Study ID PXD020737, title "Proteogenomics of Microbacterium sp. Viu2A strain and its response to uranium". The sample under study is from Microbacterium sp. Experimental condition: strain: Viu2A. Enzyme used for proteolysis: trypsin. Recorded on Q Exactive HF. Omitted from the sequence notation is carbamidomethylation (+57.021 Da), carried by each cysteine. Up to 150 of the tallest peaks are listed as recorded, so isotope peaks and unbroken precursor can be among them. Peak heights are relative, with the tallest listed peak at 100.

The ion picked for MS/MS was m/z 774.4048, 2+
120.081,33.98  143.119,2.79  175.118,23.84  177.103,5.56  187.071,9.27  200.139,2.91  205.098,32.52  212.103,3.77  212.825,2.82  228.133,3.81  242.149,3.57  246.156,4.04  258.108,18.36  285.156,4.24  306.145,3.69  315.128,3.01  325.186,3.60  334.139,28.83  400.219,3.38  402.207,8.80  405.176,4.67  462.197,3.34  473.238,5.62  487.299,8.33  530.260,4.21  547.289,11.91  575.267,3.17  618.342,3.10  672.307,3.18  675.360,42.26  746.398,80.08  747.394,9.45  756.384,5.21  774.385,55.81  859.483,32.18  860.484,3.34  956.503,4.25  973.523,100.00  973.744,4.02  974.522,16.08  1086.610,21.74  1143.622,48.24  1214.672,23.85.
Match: FGEAGINIAGMQIAR
Est. probability: 99%
Monoisotopic mass: 1546.7926 Da
Mass error: +1.6 ppm
Bonds covered: 12 of 14
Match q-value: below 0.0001
Residues whose order the peaks leave open: F1-G2, Q12-I13
Peak labels:
  175.118 y1
  246.156 y2
  487.299 y4
  618.342 y5
  675.360 y6
  746.398 y7
  859.483 y8
  973.523 y9
  1086.610 y10
  1143.622 y11
  1214.672 y12
  205.098 b2
  334.139 b3
  405.176 b4
  462.197 b5
  956.503 y9-NH3
  177.103 a2
  306.145 a3
  187.071 int GE
  200.139 int IN-CO
  228.133 int IN
  242.149 int QI
  258.108 int GEA
  285.156 int GIN
  315.128 int GEAG
  120.081 immonium F
  747.394 y7 iso1
  860.484 y8 iso1
  974.522 y9 iso1